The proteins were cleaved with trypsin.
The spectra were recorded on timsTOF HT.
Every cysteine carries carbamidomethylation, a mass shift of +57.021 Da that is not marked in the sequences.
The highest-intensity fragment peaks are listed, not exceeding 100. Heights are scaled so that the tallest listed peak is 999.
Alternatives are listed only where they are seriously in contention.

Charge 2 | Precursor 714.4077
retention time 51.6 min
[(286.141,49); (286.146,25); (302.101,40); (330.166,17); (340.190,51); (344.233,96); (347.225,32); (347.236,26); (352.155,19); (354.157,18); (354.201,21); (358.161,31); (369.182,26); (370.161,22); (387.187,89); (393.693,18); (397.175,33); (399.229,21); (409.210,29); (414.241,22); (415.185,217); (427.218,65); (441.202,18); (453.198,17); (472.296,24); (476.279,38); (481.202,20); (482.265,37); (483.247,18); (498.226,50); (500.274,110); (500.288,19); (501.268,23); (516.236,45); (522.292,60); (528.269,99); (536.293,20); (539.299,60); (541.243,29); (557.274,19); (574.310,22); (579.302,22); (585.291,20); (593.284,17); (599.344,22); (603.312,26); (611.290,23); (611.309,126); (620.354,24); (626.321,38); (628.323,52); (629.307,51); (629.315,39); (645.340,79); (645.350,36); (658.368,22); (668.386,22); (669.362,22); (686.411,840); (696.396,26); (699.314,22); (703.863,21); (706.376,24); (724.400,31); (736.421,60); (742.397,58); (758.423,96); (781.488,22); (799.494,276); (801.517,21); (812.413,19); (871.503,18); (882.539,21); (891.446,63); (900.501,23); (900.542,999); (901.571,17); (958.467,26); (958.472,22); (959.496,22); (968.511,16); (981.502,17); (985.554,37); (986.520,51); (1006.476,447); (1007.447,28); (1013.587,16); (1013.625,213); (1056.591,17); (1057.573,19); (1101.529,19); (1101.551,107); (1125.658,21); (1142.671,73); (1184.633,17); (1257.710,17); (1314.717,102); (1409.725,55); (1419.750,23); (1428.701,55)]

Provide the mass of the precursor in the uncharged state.
Neutral mass = 2 × (m/z − 1.00728) = 1426.801 Da.

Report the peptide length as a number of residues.
A total of 13 residues.

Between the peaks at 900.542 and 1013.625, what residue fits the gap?
The step is 113.083; leucine or isoleucine (L/I) has residue mass 113.084 and matches it.

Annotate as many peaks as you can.
286.141 is b3; 302.101 is internal-GDE; 330.166 is internal-LES; 340.190 is internal-PLE; 358.161 is internal-DEI; 387.187 is a4; 397.175 is b4-H2O; 415.185 is b4; 427.218 is internal-PLES; 476.279 is y4; 500.274 is a5; 528.269 is b5; 611.309 is b6-H2O; 620.354 is y11-H2O(2+); 629.315 is b6; 686.411 is y6; 742.397 is b7; 781.488 is y7-H2O; 799.494 is y7; 882.539 is y8-H2O; 900.542 is y8; 1013.625 is y9; 1142.671 is y10; 1257.710 is y11; 1314.717 is y12

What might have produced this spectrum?
IGDEITLPLESIK, 99%

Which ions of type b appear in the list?
b3, b4, b5, b6 and b7.

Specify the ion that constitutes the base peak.
It is y8 at m/z 900.542: the last 8 residues (TLPLESIK), charge 1+.

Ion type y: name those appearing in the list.
y4, y6, y7, y8, y9, y10, y11 and y12.

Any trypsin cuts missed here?
Zero.